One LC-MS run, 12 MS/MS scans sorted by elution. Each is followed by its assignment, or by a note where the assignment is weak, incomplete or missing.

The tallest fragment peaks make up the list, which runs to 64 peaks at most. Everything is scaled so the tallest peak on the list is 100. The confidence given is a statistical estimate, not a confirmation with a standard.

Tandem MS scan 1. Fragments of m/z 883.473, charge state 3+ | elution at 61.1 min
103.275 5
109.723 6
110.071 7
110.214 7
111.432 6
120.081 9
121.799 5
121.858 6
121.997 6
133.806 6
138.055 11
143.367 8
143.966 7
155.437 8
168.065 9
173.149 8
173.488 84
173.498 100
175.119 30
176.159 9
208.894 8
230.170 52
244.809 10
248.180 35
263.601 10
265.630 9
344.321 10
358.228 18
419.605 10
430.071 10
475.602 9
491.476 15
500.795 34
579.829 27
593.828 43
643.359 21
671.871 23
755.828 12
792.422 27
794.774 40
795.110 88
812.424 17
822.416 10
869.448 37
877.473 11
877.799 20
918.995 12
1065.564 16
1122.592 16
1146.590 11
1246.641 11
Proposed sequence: [+229.1629]-GAP[+15.9949]GK[+229.1629]DGEVGPSGPVGPP[+15.9949]GLAGER, unlikely
Peak identities: 175.119 (y_1 +R), 812.424 (y_8), 869.448 (y_9 +G), 1065.564 (y_11 +PV), 1122.592 (y_12 +G), 358.228 (b_2 +[+229.1629]-GA), 500.795 (b_6++), 593.828 (b_8++ +GE), 643.359 (b_9++ +V), 671.871 (b_10++ +G), 792.422 (b_13++ +PSG), 918.995 (b_16++ +PVG), 877.473 (parent-H2O+++), 877.799 (parent-NH3+++), 230.170 (whole tag)

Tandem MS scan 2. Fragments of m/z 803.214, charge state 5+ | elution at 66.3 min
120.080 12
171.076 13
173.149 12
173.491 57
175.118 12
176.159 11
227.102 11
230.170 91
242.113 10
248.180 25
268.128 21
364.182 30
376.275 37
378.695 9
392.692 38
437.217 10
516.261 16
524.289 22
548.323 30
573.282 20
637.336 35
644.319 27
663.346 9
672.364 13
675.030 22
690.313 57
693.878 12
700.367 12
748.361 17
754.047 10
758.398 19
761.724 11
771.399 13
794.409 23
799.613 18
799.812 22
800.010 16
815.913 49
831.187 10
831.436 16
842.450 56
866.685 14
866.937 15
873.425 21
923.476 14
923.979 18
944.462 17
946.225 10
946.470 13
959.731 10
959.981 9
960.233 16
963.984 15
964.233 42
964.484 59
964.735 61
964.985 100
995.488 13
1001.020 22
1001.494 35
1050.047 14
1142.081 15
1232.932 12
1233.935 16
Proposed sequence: [+229.1629]-ESEDK[+229.1629]PEIEDVGSDEEEEEK[+229.1629]K[+229.1629]DGDK[+229.1629] selected as M+1, probable
Chemical formula: C155[13C]20H281N34[15N]5O66
Residues whose order the peaks leave open: E1-D4, P6-E7, V11-D14, E15-K21, G23-D24
Peak identities: 376.275 (y_1 +K[+229.1629]), 548.323 (y_3 +GD), 663.346 (y_4 +D), 675.030 (y_11+++), 794.409 (y_15+++), 690.313 (b_4), 524.289 (b_5++ +K[+229.1629]), 637.336 (b_7++ +PE), 693.878 (b_8++ +I), 758.398 (b_9++ +E), 815.913 (b_10++ +D), 799.613 (parent-NH3^5), 230.170 (whole tag), 799.812 (parent-NH3^5 isotope), 800.010 (parent-NH3^5 2nd isotope)

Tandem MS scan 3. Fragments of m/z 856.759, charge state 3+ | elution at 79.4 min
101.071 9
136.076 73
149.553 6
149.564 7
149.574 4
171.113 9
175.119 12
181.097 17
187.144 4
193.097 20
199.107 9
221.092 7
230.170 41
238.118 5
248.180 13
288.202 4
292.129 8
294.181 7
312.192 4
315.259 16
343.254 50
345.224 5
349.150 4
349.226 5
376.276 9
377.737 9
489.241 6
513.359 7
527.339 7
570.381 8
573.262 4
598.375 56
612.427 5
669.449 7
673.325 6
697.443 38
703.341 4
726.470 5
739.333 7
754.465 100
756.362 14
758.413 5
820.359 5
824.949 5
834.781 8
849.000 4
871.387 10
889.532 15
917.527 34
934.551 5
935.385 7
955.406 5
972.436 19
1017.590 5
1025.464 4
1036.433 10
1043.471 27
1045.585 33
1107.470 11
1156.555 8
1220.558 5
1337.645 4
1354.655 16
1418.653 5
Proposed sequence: [+229.1629]-IPSAVGYQPTLATDM[+15.9949]GTMQE[+57.0215]R, possible; or [+229.1629]-IPSAVGYQPTLATDMGTM[+15.9949]QE[+57.0215]R, unlikely
These differ only in where the modification sits.
Peak identities, assuming the first: 175.119 (y_1 +R), 181.097 (y_2++ +E[+57.0215]), 489.241 (y_3 +Q), 343.254 (b_1 +[+229.1629]-I), 527.339 (b_3 +PS), 598.375 (b_4 +A), 697.443 (b_5 +V), 754.465 (b_6 +G), 917.527 (b_7 +Y), 1045.585 (b_8 +Q), 315.259 (a_1), 570.381 (a_4), 669.449 (a_5), 726.470 (a_6), 889.532 (a_7), 1017.590 (a_8), 171.113 (int AV), 193.097 (int GY-CO), 199.107 (int PT), 221.092 (int GY), 292.129 (int YQ), 294.181 (int PTL-H2O), 312.192 (int PTL), 349.150 (int GYQ), 101.071 (imm Q), 136.076 (imm Y), 230.170 (whole tag)

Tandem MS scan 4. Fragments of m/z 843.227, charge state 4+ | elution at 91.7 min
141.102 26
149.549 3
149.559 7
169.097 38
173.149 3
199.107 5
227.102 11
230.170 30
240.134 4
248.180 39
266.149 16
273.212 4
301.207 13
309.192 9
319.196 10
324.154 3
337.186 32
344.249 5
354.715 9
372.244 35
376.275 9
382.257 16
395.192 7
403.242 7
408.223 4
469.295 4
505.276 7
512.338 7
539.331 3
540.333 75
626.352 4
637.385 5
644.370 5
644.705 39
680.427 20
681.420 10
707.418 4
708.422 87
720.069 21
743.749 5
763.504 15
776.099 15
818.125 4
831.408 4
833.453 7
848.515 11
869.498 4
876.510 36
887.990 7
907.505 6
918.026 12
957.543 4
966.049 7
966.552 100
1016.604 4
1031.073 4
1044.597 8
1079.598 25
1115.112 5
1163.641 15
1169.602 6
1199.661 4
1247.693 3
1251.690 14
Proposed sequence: [+229.1629]-AAPAPAPAPAPAPAPPPE[-18.0106]PAK[+229.1629]EPTFDPK[+229.1629], unlikely; or [+229.1629]-AAPAPAPAPAPAPAPPPEPAK[+229.1629]E[-18.0106]PTFDPK[+229.1629], unlikely; or [+229.1629]-AAPAPAPAPAPAPAPPPEPAK[+229.1629]EPTFD[-18.0106]PK[+229.1629], unlikely
These differ only in where the modification sits.
Peak identities, assuming the first: 376.275 (y_1 +K[+229.1629]), 1031.073 (y_15++), 1079.598 (y_16++ +P), 720.069 (y_16+++), 1115.112 (y_17++ +A), 743.749 (y_17+++), 1163.641 (y_18++ +P), 776.099 (y_18+++), 1247.693 (y_20++ +PA), 301.207 (b_1 +[+229.1629]-A), 372.244 (b_2 +A), 469.295 (b_3 +P), 540.333 (b_4 +A), 637.385 (b_5 +P), 708.422 (b_6 +A), 876.510 (b_8 +PA), 1044.597 (b_10 +PA), 273.212 (a_1), 344.249 (a_2), 512.338 (a_4), 680.427 (a_6), 848.515 (a_8), 1016.604 (a_10), 240.134 (int APA), 266.149 (int PAP), 337.186 (int APAP), 505.276 (int PAPAPA), 230.170 (whole tag)

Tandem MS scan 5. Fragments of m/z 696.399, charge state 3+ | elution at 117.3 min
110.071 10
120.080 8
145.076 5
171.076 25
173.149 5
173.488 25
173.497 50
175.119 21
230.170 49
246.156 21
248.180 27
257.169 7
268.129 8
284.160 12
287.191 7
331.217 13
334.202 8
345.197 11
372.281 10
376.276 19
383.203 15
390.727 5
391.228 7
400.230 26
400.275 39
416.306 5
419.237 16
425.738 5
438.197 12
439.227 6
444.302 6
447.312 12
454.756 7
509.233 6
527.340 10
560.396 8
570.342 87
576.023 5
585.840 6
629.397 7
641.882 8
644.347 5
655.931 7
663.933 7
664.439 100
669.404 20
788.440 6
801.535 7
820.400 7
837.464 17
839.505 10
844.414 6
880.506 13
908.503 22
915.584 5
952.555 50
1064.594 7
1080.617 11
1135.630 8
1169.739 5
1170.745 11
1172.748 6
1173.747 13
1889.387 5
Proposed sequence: [+229.1629]-GLP[+15.9949]GPP[+15.9949]GAVGAP[+15.9949]GIVGIPQR, likely
Peak identities: 175.119 (y_1 +R), 400.230 (y_3 +PQ), 669.404 (y_6 +VGI), 839.505 (y_8 +GI), 952.555 (y_9 +P[+15.9949]), 1080.617 (y_11 +GA), 287.191 (b_1 +[+229.1629]-G), 400.275 (b_2 +L), 570.342 (b_4 +P[+15.9949]G), 837.464 (b_7 +PP[+15.9949]G), 908.503 (b_8 +A), 1064.594 (b_10 +VG), 1135.630 (b_11 +A), 383.203 (y_3-NH3), 372.281 (a_2), 880.506 (a_8), 268.129 (int P[+15.9949]GP), 284.160 (int LP[+15.9949]G), 438.197 (int P[+15.9949]GPP[+15.9949]G), 509.233 (int P[+15.9949]GPP[+15.9949]GA), 230.170 (whole tag)

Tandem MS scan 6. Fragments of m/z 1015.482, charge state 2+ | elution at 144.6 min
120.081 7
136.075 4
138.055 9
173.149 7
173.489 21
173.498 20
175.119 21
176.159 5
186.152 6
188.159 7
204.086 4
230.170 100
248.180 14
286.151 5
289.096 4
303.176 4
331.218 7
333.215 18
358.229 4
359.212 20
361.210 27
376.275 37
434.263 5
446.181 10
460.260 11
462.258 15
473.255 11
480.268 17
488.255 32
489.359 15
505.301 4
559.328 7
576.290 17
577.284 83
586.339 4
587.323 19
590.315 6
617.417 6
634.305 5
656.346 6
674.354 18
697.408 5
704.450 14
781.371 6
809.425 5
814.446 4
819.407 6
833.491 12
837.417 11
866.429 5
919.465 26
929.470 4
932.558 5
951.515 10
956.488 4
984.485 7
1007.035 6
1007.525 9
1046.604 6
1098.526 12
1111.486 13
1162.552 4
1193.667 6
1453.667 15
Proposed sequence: [+229.1629]-MTN[+0.9840]GFSGADLTEIC[+57.0215]QR, confident
Chemical formula: C81[13C]4H137N22[15N]O30S2
Residues whose order the peaks leave open: G7-D9, L10-E12, I13-C14
Peak identities: 175.119 (y_1 +R), 303.176 (y_2 +Q), 576.290 (y_4 +IC[+57.0215]), 919.465 (y_7 +LTE), 1162.552 (y_10 +GAD), 1453.667 (y_13 +GFS), 361.210 (b_1 +[+229.1629]-M), 462.258 (b_2 +T), 577.284 (b_3 +N[+0.9840]), 634.305 (b_4 +G), 781.371 (b_5 +F), 1111.486 (b_9), 286.151 (y_2-NH3), 446.181 (y_3-NH3), 333.215 (a_1), 434.263 (a_2), 120.081 (imm F), 230.170 (whole tag)

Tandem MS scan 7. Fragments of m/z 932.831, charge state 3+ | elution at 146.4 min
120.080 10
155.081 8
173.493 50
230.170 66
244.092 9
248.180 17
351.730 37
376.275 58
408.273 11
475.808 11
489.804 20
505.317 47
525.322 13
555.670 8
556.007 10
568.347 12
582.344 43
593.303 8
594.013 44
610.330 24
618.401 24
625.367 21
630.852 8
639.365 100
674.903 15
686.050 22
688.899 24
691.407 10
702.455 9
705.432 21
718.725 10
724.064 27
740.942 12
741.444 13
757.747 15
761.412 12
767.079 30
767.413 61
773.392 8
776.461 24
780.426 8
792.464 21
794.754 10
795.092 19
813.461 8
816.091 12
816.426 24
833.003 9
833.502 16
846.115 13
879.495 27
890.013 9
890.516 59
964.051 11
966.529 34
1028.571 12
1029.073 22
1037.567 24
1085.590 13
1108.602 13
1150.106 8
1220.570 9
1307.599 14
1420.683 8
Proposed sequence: [+229.1629]-K[+229.1629]DLYANNVLSGGTTMYPGIAD[-18.0106]R, likely
Peak identities: 610.330 (y_6), 773.392 (y_7 +Y), 1220.570 (y_12), 1307.599 (y_13 +S), 1420.683 (y_14 +L), 702.455 (b_2 +[+229.1629]-K[+229.1629]D), 351.730 (b_2++), 408.273 (b_3++ +L), 489.804 (b_4++ +Y), 525.322 (b_5++ +A), 582.344 (b_6++ +N), 639.365 (b_7++ +N), 688.899 (b_8++ +V), 593.303 (y_6-NH3), 630.852 (b_7-NH3++), 230.170 (whole tag)

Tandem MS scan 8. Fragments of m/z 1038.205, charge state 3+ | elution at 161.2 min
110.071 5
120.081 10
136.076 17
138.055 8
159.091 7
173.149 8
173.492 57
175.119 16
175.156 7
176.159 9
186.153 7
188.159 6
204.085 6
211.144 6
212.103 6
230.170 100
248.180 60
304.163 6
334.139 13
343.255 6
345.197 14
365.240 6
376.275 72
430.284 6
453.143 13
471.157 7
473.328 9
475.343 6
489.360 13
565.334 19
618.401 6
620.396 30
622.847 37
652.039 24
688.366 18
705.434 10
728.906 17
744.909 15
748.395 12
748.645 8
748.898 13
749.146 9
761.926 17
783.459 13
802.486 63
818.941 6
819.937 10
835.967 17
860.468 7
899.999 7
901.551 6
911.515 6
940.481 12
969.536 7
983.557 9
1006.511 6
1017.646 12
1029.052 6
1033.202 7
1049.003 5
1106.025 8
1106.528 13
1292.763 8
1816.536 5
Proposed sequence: [+229.1629]-DLAQK[+229.1629]DDMIFEDC[+57.0215]GNVPSELK[+229.1629] selected as M+1, confident
Chemical formula: C126[13C]12H222N29[15N]3O44S2
Residues whose order the peaks leave open: L2-D6, F10-D12, C13-G14
Peak identities: 376.275 (y_1 +K[+229.1629]), 489.360 (y_2 +L), 618.401 (y_3 +E), 705.434 (y_4 +S), 802.486 (y_5 +P), 901.551 (y_6 +V), 345.197 (b_1 +[+229.1629]-D), 565.334 (b_6++), 622.847 (b_7++ +D), 688.366 (b_8++ +M), 744.909 (b_9++ +I), 940.481 (b_12++ +FED), 1049.003 (b_14++ +C[+57.0215]G), 1106.025 (b_15++ +N), 430.284 (a_2), 120.081 (imm F), 230.170 (whole tag), 1106.528 (b_15++ isotope)

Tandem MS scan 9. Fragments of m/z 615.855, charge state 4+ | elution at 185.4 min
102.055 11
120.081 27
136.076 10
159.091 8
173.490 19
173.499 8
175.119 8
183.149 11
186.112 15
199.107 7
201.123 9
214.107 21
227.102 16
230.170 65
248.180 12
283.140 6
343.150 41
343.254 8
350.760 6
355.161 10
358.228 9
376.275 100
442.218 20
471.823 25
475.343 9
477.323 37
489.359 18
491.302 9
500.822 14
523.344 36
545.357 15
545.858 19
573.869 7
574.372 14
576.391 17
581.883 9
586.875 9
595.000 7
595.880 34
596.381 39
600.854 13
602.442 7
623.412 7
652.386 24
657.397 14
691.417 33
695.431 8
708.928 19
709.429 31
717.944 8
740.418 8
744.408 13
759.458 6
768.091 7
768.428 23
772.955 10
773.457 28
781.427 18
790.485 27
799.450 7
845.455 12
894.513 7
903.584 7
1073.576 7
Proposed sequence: [+229.1629]-IK[+229.1629]IEFTPEQIEEFK[+229.1629], carrying a sodium ion in place of a proton (+21.982 Da) at an undetermined site, probable
Peak identities: 376.275 (y_1 +K[+229.1629]), 523.344 (y_2 +F), 652.386 (y_3 +E), 343.254 (b_1 +[+229.1629]-I), 350.760 (b_2++ +K[+229.1629]), 471.823 (b_4++ +IE), 545.357 (b_5++ +F), 595.880 (b_6++ +T), 708.928 (b_8++ +PE), 772.955 (b_9++ +Q), 586.875 (b_6-H2O++), 355.161 (int PEQ), 102.055 (imm E), 120.081 (imm F), 230.170 (whole tag), 545.858 (b_5++ isotope), 596.381 (b_6++ isotope), 709.429 (b_8++ isotope)

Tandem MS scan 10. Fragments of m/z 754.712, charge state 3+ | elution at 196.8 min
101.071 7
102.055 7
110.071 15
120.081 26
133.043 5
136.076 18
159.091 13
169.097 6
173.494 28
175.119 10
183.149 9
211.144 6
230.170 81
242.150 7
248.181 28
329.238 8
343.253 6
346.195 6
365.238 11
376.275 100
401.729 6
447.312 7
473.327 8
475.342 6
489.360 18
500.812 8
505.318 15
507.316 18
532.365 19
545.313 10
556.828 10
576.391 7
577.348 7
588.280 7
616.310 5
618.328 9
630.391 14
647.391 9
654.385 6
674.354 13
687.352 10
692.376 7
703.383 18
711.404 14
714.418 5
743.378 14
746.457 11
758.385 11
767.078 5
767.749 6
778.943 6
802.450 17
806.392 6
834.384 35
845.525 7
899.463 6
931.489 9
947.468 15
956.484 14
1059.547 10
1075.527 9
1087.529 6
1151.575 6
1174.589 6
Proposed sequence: [+229.1629]-VTDEC[+57.0215]IQVMGGMGFMK[+229.1629] selected as M+1, confident
Chemical formula: C91[13C]8H163N21[15N]2O28S4
Source protein: Very long-chain specific acyl-CoA dehydrogenase, mitochondrial (ACADVL, A0A0B8RTA8)
Residues whose order the peaks leave open: T2-D3, G11-M12
Peak identities: 376.275 (y_1 +K[+229.1629]), 507.316 (y_2 +M), 654.385 (y_3 +F), 711.404 (y_4 +G), 899.463 (y_6 +GM), 956.484 (y_7 +G), 1087.529 (y_8 +M), 329.238 (b_1 +[+229.1629]-V), 545.313 (b_3 +TD), 674.354 (b_4 +E), 834.384 (b_5 +C[+57.0215]), 947.468 (b_6 +I), 1075.527 (b_7 +Q), 1174.589 (b_8 +V), 806.392 (a_5), 101.071 (imm Q), 102.055 (imm E), 120.081 (imm F), 133.043 (imm C(cam)), 230.170 (whole tag)

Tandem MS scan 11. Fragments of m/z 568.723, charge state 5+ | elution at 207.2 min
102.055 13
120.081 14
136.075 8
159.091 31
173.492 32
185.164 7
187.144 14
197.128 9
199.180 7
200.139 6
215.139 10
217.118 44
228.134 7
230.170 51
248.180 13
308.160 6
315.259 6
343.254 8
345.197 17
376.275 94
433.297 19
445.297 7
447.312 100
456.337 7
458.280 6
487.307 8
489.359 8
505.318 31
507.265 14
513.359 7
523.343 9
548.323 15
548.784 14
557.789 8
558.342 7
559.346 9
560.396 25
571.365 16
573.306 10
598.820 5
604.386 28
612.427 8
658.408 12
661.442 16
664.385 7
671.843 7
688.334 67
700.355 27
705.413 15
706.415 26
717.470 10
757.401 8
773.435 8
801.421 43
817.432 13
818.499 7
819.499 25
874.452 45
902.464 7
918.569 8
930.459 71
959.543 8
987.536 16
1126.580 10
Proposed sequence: [+229.1629]-YALSHPDTVEGLVLINIDPNAK[+229.1629] selected as M+2, probable
Chemical formula: C123[13C]8H211N29[15N]2O38
Residues whose order the peaks leave open: Y1-S4, H5-D7, V9-E10, L12-I17, P19-N20
Peak identities: 376.275 (y_1 +K[+229.1629]), 447.312 (y_2 +A), 658.408 (y_4 +PN), 773.435 (y_5 +D), 664.385 (b_4), 507.265 (b_7++ +HPD), 557.789 (b_8++ +T), 671.843 (b_10++ +VE), 700.355 (b_11++ +G), 548.323 (y_8-H2O++), 559.346 (b_3-H2O), 548.784 (b_8-H2O++), 102.055 (imm E), 136.075 (imm Y), 230.170 (whole tag)

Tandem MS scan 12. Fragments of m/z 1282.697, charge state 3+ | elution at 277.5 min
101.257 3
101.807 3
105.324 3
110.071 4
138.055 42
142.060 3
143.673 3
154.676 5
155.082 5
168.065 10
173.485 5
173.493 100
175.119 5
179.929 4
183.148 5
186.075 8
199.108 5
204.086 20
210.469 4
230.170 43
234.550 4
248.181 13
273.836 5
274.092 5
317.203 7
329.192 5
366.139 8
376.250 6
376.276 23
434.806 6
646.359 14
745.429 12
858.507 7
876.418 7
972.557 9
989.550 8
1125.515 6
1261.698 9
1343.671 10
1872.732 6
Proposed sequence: [+229.1629]-SITDVINIGIGGSDLGPLM[+15.9949]VTEALK[+229.1629]PYSAEGPR selected as M+1, likely; or [+229.1629]-SITDVINIGIGGSDLGP[+15.9949]LMVTEALK[+229.1629]PYSAEGPR selected as M+1, unlikely
These differ only in where the modification sits.
Peak identities, assuming the first: 175.119 (y_1 +R), 329.192 (y_3 +GP), 876.418 (y_8), 317.203 (b_1 +[+229.1629]-S), 646.359 (b_4 +ITD), 745.429 (b_5 +V), 858.507 (b_6 +I), 972.557 (b_7 +N), 230.170 (whole tag)

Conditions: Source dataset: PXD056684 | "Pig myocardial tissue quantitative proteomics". Species: Sus scrofa domesticus. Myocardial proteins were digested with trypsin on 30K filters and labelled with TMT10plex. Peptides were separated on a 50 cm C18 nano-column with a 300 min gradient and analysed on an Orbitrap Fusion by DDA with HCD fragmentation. Conditions of this sample: strain: Large White; material: myocardial tissue. Protein digestion was performed with trypsin. Instrument and fragmentation method: Orbitrap Fusion, HCD.